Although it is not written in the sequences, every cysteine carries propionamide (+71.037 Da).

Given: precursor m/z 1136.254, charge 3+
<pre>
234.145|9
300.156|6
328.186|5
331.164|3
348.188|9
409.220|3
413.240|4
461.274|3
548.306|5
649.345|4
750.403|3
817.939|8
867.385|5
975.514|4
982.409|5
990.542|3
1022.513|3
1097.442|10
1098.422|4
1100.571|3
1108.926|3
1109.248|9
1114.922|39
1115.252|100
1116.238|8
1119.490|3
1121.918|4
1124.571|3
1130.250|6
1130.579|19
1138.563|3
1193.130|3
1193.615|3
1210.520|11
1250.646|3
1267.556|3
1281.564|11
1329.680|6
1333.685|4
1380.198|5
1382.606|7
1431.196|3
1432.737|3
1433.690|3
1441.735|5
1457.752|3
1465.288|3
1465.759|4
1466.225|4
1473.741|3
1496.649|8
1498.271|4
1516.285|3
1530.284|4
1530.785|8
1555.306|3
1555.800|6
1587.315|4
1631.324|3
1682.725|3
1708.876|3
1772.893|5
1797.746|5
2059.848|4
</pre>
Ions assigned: y(2) 234.145, b(3) 300.156, y(3)-NH3 331.164, y(3) 348.188, b(4) 413.240, y(4) 461.274, y(5) 548.306, y(6) 649.345, y(7) 750.403, y(15)^2+ 817.939, y(18)^2+ 975.514, y(10) 1022.513, parent-CH4SO^3+ 1114.922, parent-CH4SO^3+ M+1 1115.252, parent-H2O^3+ 1130.250, parent-NH3^3+ 1130.579, b(21)^2+ 1193.130, y(23)-H2O^2+ 1250.646, b(13) 1457.752, b(27)^2+ 1473.741, b(28)^2+ 1530.284, b(28)^2+ M+1 1530.785, b(29)^2+ 1587.315, b(16)-CH4SO 1708.876, b(16) 1772.893
Call: GIEILTDM(ox)SRPVELSDRETLLNSATTSLNSK
Confidence: 0.90
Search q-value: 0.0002
From protein: T-complex protein 1 subunit delta (CCT4, P50991)
Protein positions: 144-174
Precursor neutral mass: 3405.740 Da

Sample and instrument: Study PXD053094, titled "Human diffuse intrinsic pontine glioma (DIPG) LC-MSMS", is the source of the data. The biological source of the sample is Homo sapiens. The study examines how H3.3K27M oncohistones drive CREB5/ID1 expression to sustain stem-like states in diffuse intrinsic pontine glioma cells, and how CREB5 cooperates with BRG1. Flag-tag immunoprecipitation coupled with mass spectrometry was used to identify interaction partners of a Flag-tagged bait, compared with an empty-vector control. Experimental condition: material: anti-Flag immunoprecipitate from whole-cell lysate; extract: Flag affinity pull-down, SDS-PAGE gel bands. Proteolysis: trypsin. Spectra from Q Exactive HF, fragmentation method HCD.